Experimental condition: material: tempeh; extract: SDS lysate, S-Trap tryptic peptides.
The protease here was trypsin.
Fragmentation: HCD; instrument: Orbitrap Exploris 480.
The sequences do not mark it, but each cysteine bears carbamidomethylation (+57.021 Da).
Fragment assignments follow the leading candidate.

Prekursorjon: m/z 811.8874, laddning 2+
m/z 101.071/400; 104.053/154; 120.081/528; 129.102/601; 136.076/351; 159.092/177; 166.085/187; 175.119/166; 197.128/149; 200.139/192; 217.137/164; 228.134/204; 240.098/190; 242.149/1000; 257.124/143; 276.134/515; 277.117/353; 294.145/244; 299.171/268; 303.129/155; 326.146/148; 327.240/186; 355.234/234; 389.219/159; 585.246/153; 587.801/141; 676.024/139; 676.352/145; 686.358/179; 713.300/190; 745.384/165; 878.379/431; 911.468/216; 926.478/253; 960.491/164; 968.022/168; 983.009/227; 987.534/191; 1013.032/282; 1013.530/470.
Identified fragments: 242.149 [b3] | 120.081 [immonium F] | 276.134 [y2-H2O] | 878.379 [y7] | 101.071 [a2] | 277.117 [y2-NH3] | 294.145 [y2] | 355.234 [b4] | 713.300 [internal PNNMQQ] | 166.085 [y1] | 327.240 [a4] | 745.384 [b8] | 104.053 [immonium M] | 585.246 [internal PNNMQ] | 326.146 [internal PNN]
Candidate peptides:
- GALIFGDAPNNMQQF | 0.90
Error: +2.7 ppm; Matched intensity: 47%; Bond coverage: 5 of 14; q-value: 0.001; Termini: one end was not made by the enzyme